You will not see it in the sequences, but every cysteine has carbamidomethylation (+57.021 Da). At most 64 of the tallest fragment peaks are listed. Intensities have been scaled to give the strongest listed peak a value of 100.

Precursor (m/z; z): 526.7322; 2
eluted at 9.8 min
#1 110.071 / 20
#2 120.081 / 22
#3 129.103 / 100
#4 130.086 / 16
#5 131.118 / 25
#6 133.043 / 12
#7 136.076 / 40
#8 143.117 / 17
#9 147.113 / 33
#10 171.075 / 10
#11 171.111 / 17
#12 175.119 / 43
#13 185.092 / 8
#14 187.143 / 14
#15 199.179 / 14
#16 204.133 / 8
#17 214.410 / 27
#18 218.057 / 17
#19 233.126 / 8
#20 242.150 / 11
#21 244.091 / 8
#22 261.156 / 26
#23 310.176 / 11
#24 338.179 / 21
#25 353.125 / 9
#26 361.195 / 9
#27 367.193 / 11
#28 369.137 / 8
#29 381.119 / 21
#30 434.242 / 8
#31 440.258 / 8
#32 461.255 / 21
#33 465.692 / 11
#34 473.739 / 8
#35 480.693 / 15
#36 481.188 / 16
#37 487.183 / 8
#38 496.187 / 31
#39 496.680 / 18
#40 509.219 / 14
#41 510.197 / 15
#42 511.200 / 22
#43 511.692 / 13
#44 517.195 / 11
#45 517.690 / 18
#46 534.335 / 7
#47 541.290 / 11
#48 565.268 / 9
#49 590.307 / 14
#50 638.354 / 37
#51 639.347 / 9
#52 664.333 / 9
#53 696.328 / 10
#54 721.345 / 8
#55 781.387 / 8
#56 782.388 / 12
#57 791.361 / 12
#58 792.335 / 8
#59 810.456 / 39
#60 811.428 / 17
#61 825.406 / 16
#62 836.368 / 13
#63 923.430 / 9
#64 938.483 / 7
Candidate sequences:
- ESDMETVGGK: probable
Formula: C41H69N11O19S
Calculated monoisotopic mass: 1051.4492 Da
Intensity explained: 21%
Bonds covered: 7 of 9
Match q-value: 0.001
From protein: Gastrotropin (fabp6, Q6IMW5)
Organism: Danio rerio
Precursor neutral mass: 1051.450 Da
Stretches of unproven order: E5-V7
Ion assignments:
#1 110.071 / 20 [?]
#2 120.081 / 22 [?]
#3 129.103 / 100 [y1-H2O]
#4 130.086 / 16 [y1-NH3]
#5 131.118 / 25 [?]
#6 133.043 / 12 [?]
#7 136.076 / 40 [?]
#8 143.117 / 17 [?]
#9 147.113 / 33 [y1]
#10 171.075 / 10 [?]
#11 171.111 / 17 [?]
#12 175.119 / 43 [?]
#13 185.092 / 8 [?]
#14 187.143 / 14 [?]
#15 199.179 / 14 [?]
#16 204.133 / 8 [y2]
#17 214.410 / 27 [?]
#18 218.057 / 17 [?]
#19 233.126 / 8 [?]
#20 242.150 / 11 [?]
#21 244.091 / 8 [?]
#22 261.156 / 26 [y3]
#23 310.176 / 11 [?]
#24 338.179 / 21 [?]
#25 353.125 / 9 [?]
#26 361.195 / 9 [?]
#27 367.193 / 11 [?]
#28 369.137 / 8 [?]
#29 381.119 / 21 [?]
#30 434.242 / 8 [?]
#31 440.258 / 8 [?]
#32 461.255 / 21 [?]
#33 465.692 / 11 [?]
#34 473.739 / 8 [?]
#35 480.693 / 15 [?]
#36 481.188 / 16 [?]
#37 487.183 / 8 [?]
#38 496.187 / 31 [?]
#39 496.680 / 18 [?]
#40 509.219 / 14 [?]
#41 510.197 / 15 [?]
#42 511.200 / 22 [?]
#43 511.692 / 13 [?]
#44 517.195 / 11 [?]
#45 517.690 / 18 [?]
#46 534.335 / 7 [?]
#47 541.290 / 11 [?]
#48 565.268 / 9 [?]
#49 590.307 / 14 [y6]
#50 638.354 / 37 [?]
#51 639.347 / 9 [?]
#52 664.333 / 9 [?]
#53 696.328 / 10 [?]
#54 721.345 / 8 [y7]
#55 781.387 / 8 [?]
#56 782.388 / 12 [?]
#57 791.361 / 12 [?]
#58 792.335 / 8 [?]
#59 810.456 / 39 [?]
#60 811.428 / 17 [?]
#61 825.406 / 16 [?]
#62 836.368 / 13 [y8]
#63 923.430 / 9 [y9]
#64 938.483 / 7 [?]

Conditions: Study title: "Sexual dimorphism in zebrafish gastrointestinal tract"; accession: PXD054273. Sample origin: Danio rerio. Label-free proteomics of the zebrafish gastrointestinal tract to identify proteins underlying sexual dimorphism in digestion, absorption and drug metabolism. The sample was digested using trypsin. The instrument was Q Exactive HF, and the fragmentation method was HCD.